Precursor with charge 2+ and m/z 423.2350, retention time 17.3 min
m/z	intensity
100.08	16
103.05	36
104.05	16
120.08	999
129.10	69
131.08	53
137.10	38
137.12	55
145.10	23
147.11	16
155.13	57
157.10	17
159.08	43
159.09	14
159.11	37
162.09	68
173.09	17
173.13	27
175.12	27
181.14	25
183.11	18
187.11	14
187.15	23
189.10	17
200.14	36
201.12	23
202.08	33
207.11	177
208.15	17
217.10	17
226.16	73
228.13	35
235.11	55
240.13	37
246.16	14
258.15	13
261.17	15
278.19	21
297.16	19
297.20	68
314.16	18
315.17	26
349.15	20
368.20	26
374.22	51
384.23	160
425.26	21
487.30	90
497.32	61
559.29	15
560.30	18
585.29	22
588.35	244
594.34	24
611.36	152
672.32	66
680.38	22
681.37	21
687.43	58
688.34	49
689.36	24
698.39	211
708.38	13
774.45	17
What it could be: {"FSNISAAK(+8)": 0.99}
Modified residues: a heavy SILAC label on K8
Molecular formula: C31[13C]6H60N8[15N]2O12
Monoisotopic mass: 844.4534 Da
Precursor mass error: +2.4 ppm
Intensity explained: 66%
Backbone bonds with an ion: 7 of 7
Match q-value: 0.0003
Ion assignments:
155.13,y1 +K(+8)
226.16,y2 +A
297.20,y3 +A
384.23,y4 +S
497.32,y5 +I
611.36,y6 +N
698.39,y7 +S
235.11,b2 +FS
349.15,b3 +N
137.12,y1-H2O
208.15,y2-H2O
594.34,y6-NH3
680.38,y7-H2O
681.37,y7-NH3
217.10,b2-H2O
207.11,a2
131.08,int. SA-CO
159.08,int. SA
173.13,int. IS-CO
183.11,int. IS-H2O
200.14,int. NI-CO
201.12,int. IS
202.08,int. SN
228.13,int. NI
297.16,int. SNI-H2O
315.17,int. SNI
120.08,immonium F

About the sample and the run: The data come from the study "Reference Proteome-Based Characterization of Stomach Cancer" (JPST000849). Derived from Homo sapiens. The proteins were cleaved with trypsin. Acquisition: HCD on Q Exactive.